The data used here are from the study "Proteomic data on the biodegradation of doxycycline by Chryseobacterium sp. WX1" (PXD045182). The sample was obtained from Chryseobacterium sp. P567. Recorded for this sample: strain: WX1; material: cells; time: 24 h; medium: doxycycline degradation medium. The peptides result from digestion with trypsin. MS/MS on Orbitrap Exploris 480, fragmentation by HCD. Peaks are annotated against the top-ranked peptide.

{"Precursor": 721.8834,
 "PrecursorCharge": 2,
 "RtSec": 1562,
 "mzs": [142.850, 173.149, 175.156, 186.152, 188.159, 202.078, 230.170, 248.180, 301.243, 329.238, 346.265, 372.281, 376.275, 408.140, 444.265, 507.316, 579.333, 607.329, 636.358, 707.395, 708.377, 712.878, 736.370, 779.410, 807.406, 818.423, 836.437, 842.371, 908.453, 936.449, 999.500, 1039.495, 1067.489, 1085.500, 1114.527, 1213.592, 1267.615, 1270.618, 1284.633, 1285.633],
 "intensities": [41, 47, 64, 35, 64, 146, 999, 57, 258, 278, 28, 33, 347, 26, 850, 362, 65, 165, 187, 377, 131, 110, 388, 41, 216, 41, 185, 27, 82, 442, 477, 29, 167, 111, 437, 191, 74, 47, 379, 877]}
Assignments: {"230.170": "cleaved tag", "301.243": "a1", "329.238": "b1", "376.275": "y1", "408.140": "internal-DYE", "444.265": "b2", "507.316": "y2", "579.333": "a3", "607.329": "b3", "636.358": "y3", "707.395": "y4", "708.377": "a4", "712.878": "p-H2O 2+", "736.370": "b4", "779.410": "a5", "807.406": "b5", "818.423": "y5-H2O", "836.437": "y5", "908.453": "a6", "936.449": "b6", "999.500": "y6", "1039.495": "a7", "1067.489": "b7", "1114.527": "y7"}
Leading candidate: [+229.1629]-VDYEAEMK[+229.1629]
Conf.: high
Lower-ranked matches: none
Mods: a TMT 6/10/11-plex tag on the N-terminus and a TMT 6/10/11-plex tag on K8; Calculated mass: 1441.7529 Da; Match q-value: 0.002; Precursor neutral mass: 1441.752 Da